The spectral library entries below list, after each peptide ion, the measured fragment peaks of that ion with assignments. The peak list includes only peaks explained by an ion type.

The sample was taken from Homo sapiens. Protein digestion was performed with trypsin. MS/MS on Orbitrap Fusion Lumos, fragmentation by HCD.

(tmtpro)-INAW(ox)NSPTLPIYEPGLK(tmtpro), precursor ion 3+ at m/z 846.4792
136.076, 6 [imm. Y]; 155.081, 6 [internal-PG]; 171.113, 4 [internal-GL]; 181.097, 10 [internal-PT-H2O]; 183.149, 19 [internal-LP-CO]; 199.108, 4 [internal-PT]; 202.082, 3 [internal-NS]; 211.144, 15 [internal-LP]; 293.113, 5 [internal-YE]; 305.214, 5 [cleaved tag]
359.743, 18 [y_4++]; 374.207, 10 [internal-PIY]; 390.303, 4 [a_1]; 418.299, 12 [b_1]; 451.320, 37 [y_1]; 503.250, 12 [internal-PIYE]; 532.342, 14 [b_2]; 564.404, 10 [y_2]; 575.384, 3 [a_3]; 603.379, 31 [b_3]
621.426, 14 [y_3]; 718.479, 100 [y_4]; 787.445, 3 [b_4-H2O]; 805.453, 19 [b_4]; 829.510, 7 [y_5-H2O]; 901.485, 3 [b_5-H2O]; 919.496, 17 [b_5]; 978.531, 3 [a_6]; 988.517, 11 [b_6-H2O]; 1006.527, 26 [b_6]
1010.583, 12 [y_6]; 1186.616, 8 [b_8-H2O]; 1204.627, 10 [b_8]; 1220.721, 18 [y_8]; 1289.718, 4 [a_9]; 1299.700, 6 [b_9-H2O]; 1300.701, 6 [b_9-H2O isotope]; 1317.711, 10 [b_9]
Match confidence: fairly high, 90%

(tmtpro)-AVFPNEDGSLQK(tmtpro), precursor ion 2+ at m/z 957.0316
305.214, 22 [cleaved tag]; 348.257, 11 [a_1]; 376.251, 65 [b_1]; 447.325, 12 [a_2]; 451.320, 43 [y_1]; 456.172, 5 [internal-PNED]; 475.320, 84 [b_2]; 562.352, 7 [y_2-NH3]; 579.379, 23 [y_2]; 594.394, 19 [a_3]
622.388, 90 [b_3]; 646.346, 6 [y_9++]; 692.463, 16 [y_3]; 779.493, 6 [y_4]; 833.484, 4 [b_5]; 836.516, 57 [y_5]; 948.027, 8 [p-H2O++]; 951.543, 16 [y_6]; 962.524, 7 [b_6]; 1077.553, 23 [b_7]
1080.585, 5 [y_7]; 1194.625, 8 [y_8]; 1221.605, 14 [b_9]; 1273.671, 9 [y_9-H2O]; 1291.681, 100 [y_9]; 1334.688, 9 [b_10]; 1438.749, 33 [y_10]; 1462.749, 13 [b_11]; 1537.820, 11 [y_11]
Match confidence: high, 99%